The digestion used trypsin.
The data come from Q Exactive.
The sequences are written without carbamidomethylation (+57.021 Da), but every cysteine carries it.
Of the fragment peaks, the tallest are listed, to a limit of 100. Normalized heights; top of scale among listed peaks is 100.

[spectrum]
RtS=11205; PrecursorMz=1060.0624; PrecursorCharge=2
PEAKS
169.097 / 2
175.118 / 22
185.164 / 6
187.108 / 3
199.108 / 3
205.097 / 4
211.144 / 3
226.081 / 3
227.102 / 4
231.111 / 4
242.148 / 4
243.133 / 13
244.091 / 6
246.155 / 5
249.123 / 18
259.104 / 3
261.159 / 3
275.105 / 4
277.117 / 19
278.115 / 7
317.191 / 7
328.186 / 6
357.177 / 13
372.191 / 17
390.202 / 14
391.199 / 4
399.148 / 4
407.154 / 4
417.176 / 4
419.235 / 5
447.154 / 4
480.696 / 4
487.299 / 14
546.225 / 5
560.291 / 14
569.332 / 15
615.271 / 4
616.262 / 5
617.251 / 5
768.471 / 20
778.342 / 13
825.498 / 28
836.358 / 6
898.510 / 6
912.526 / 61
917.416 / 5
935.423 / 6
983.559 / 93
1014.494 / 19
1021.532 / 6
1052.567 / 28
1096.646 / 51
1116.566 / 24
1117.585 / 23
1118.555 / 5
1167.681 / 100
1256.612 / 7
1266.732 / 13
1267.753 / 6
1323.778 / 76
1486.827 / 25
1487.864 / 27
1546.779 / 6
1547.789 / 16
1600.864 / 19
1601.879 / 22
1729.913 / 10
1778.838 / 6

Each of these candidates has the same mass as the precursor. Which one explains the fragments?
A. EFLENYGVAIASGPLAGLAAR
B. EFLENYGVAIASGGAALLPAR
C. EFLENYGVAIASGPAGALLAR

A fits best. The matched b and y ions number 17 for A, 15 for B and 15 for C.

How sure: 99%
Explained peaks:
175.118,y1
211.144,internal PL
226.081,internal EN-H2O
242.148,internal LAG
243.133,internal LE
244.091,internal EN
246.155,y2
249.123,a2
259.104,b2-H2O
261.159,internal FL
277.117,b2
317.191,y3
357.177,internal LEN
372.191,b3-H2O
390.202,b3
391.199,internal YGVA
407.154,internal ENY
487.299,y5
615.271,b5-H2O
616.262,b5-NH3
768.471,y8
778.342,b6-H2O
825.498,y9
836.358,b7-NH3
912.526,y10
935.423,b8-NH3
983.559,y11
1096.646,y12
1118.555,b10-H2O
1167.681,y13
1266.732,y14
1323.778,y15
1486.827,y16
1600.864,y17
1601.879,y17 M+1
1729.913,y18